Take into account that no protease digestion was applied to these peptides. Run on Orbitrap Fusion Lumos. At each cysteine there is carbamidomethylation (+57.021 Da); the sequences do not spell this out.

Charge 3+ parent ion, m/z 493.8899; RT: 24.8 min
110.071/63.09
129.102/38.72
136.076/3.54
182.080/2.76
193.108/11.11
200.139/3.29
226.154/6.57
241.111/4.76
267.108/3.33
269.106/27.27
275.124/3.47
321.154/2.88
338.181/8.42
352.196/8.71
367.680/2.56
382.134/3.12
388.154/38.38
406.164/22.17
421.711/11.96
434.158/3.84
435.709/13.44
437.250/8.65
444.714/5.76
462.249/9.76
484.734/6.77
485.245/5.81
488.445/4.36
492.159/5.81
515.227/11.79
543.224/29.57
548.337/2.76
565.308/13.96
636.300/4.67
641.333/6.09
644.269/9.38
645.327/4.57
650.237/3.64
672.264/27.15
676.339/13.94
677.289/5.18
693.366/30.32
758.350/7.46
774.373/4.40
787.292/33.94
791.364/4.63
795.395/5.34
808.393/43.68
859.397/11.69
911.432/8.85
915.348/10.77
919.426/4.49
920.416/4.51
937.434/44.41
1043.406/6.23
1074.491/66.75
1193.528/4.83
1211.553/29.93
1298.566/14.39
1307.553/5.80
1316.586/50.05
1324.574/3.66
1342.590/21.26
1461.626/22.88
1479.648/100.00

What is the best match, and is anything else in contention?
HMHHEDQQVRY (high)

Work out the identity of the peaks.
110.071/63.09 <H immonium>
129.102/38.72 <n/a>
136.076/3.54 <Y immonium>
182.080/2.76 <y1+>
193.108/11.11 <n/a>
200.139/3.29 <n/a>
226.154/6.57 <n/a>
241.111/4.76 <a2+>
267.108/3.33 <internal HE>
269.106/27.27 <b2+>
275.124/3.47 <internal HH>
321.154/2.88 <y2-NH3+>
338.181/8.42 <y2+>
352.196/8.71 <n/a>
367.680/2.56 <n/a>
382.134/3.12 <internal HED>
388.154/38.38 <b3-H2O+>
406.164/22.17 <b3+>
421.711/11.96 <n/a>
434.158/3.84 <n/a>
435.709/13.44 <n/a>
437.250/8.65 <y3+>
444.714/5.76 <n/a>
462.249/9.76 <n/a>
484.734/6.77 <n/a>
485.245/5.81 <n/a>
488.445/4.36 <n/a>
492.159/5.81 <n/a>
515.227/11.79 <a4+>
543.224/29.57 <b4+>
548.337/2.76 <n/a>
565.308/13.96 <y4+>
636.300/4.67 <n/a>
641.333/6.09 <n/a>
644.269/9.38 <a5+>
645.327/4.57 <n/a>
650.237/3.64 <n/a>
672.264/27.15 <b5+>
676.339/13.94 <y5-NH3+>
677.289/5.18 <n/a>
693.366/30.32 <y5+>
758.350/7.46 <n/a>
774.373/4.40 <n/a>
787.292/33.94 <b6+>
791.364/4.63 <y6-NH3+>
795.395/5.34 <n/a>
808.393/43.68 <y6+>
859.397/11.69 <n/a>
911.432/8.85 <n/a>
915.348/10.77 <b7+>
919.426/4.49 <y7-H2O+>
920.416/4.51 <y7-NH3+>
937.434/44.41 <y7+>
1043.406/6.23 <b8+>
1074.491/66.75 <y8+>
1193.528/4.83 <n/a>
1211.553/29.93 <y9+>
1298.566/14.39 <b10+>
1307.553/5.80 <n/a>
1316.586/50.05 <n/a>
1324.574/3.66 <y10-H2O+>
1342.590/21.26 <y10+>
1461.626/22.88 <n/a>
1479.648/100.00 <parent+>
Likely interfering peptide: KTAM[Oxidation]STPHV (2+, m/z 494.25): 352.196 y3+, 636.300 b6+, 758.350 y7+, 859.397 y8+